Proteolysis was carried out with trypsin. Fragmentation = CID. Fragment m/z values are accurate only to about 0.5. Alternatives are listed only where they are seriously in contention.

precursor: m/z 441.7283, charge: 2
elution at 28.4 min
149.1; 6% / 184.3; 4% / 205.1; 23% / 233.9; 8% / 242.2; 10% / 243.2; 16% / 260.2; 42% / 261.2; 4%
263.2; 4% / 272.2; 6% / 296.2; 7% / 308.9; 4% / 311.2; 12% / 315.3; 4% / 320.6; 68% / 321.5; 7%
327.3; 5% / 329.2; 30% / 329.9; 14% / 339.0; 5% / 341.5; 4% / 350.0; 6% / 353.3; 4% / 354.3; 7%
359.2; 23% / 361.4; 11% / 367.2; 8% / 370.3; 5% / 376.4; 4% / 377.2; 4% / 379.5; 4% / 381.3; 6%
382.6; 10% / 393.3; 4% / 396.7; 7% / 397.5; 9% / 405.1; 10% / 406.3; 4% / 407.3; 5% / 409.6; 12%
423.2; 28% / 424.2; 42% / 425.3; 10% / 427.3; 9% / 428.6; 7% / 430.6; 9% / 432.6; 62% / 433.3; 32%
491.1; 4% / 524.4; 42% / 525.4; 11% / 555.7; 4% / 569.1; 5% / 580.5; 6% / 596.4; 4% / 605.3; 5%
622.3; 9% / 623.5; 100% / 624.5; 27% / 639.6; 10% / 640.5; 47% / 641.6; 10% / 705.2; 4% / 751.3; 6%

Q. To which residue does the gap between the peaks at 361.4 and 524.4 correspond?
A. The interval measures 163.0 and matches tyrosine (Y), residue mass 163.1.

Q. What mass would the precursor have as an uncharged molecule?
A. 881.442 Da. Working: subtract the proton mass 1.00728 from the m/z, then multiply by 2.

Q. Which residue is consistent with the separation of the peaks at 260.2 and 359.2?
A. The distance between the peaks is 99.0, which fits the residue mass of valine (V), 99.1.

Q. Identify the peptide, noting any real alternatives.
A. MQVYVSR
Probability correct: 0.90
Lower-ranked matches: none found

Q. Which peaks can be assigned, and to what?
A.
b2-H2O: 242.2
b2-NH3: 243.2
b2: 260.2
b3: 359.2
y3: 361.4
precursor-H2O^2: 432.6
y4: 524.4
y4 M+1: 525.4
y5-H2O: 605.3
y5: 623.5
y5 M+1: 624.5

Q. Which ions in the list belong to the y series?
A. y3, y4 and y5.

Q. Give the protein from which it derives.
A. Lysine--tRNA ligase (lysS, A0A1M5ZXE0, Butyrivibrio fibrisolvens), residues 115 to 121.

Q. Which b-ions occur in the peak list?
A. b2 and b3.

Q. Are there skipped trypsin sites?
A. No, none.